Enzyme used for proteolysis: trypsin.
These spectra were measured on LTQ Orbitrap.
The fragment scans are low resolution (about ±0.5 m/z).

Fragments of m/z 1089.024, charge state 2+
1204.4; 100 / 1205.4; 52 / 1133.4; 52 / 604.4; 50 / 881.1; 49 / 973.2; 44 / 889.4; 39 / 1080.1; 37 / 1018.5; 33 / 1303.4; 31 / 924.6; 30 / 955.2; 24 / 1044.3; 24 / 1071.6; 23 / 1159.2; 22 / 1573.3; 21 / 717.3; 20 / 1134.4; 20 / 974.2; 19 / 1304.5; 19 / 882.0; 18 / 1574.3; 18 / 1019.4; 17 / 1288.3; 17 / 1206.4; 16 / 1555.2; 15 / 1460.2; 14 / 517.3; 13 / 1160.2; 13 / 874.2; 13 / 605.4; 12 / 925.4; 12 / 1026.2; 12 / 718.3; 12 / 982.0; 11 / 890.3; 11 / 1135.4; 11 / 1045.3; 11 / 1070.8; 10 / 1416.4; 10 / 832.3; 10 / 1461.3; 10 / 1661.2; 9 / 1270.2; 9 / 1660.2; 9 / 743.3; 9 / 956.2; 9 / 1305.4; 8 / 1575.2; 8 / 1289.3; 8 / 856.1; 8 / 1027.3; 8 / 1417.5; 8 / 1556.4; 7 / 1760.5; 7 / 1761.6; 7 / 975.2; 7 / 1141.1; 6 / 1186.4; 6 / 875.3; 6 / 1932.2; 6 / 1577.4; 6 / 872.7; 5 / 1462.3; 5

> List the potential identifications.
LTDSPSC[+57.0215]LVADEGDISGTLAR
Confidence: 99%

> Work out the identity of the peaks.
y5 = 517.3, y6 = 604.4, y6 13C = 605.4, y7 = 717.3, y7 13C = 718.3, b7-H2O = 743.3, y8 = 832.3, b8-H2O = 856.1, b8 = 874.2, b8 13C = 875.3, y17^2 = 881.1, y9 = 889.4, y9 13C = 890.3, y18^2 = 924.6, b9-H2O = 955.2, b9-H2O 13C = 956.2, b9 = 973.2, b9 13C = 974.2, y19^2 = 982.0, y10 = 1018.5, y10 13C = 1019.4, b10-H2O = 1026.2, b10-H2O 13C = 1027.3, b10 = 1044.3, b10 13C = 1045.3, p-H2O^2 = 1080.1, y11 = 1133.4, y11 13C = 1134.4, b11 = 1159.2, b11 13C = 1160.2, y12-H2O = 1186.4, y12 = 1204.4, y12 13C = 1205.4, b12-H2O = 1270.2, b12 = 1288.3, b12 13C = 1289.3, y13 = 1303.4, y13 13C = 1304.5, y14 = 1416.4, y14 13C = 1417.5, b15 = 1573.3, b15 13C = 1574.3, y17 = 1760.5, y17 13C = 1761.6